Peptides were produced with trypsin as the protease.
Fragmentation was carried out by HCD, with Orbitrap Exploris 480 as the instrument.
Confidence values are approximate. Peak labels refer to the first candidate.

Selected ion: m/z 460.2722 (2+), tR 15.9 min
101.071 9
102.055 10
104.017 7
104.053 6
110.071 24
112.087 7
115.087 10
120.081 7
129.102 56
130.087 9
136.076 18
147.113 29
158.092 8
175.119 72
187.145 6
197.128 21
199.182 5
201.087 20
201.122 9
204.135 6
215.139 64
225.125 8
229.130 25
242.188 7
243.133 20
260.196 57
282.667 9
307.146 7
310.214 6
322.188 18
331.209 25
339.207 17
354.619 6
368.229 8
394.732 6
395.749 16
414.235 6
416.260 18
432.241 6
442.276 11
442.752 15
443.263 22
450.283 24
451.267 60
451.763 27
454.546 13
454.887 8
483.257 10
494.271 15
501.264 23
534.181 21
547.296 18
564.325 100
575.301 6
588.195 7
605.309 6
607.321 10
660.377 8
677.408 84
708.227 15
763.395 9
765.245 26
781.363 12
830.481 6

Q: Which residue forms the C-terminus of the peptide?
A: That is arginine (R).

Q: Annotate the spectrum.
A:
| m/z | ion |
|---|---|
| 175.119 | y1 +R |
| 322.188 | y2 +F |
| 450.283 | y3 +K |
| 564.325 | y4 +N |
| 282.667 | y4++ |
| 677.408 | y5 +I |
| 339.207 | y5++ |
| 395.749 | y6++ +L |
| 243.133 | b2 +EL |
| 158.092 | y1-NH3 |
| 547.296 | y4-NH3 |
| 660.377 | y5-NH3 |
| 225.125 | b2-H2O |
| 102.055 | a1 |
| 215.139 | a2 |
| 451.267 | parent-H2O++ |
| 112.087 | Imm-R-NH3 |
| 120.081 | Imm-F |

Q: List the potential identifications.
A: {"ELINKFR": "99%"}

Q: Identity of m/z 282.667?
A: Ion y4++ is the peak at m/z 282.667: the last 4 residues (NKFR), charge 2+.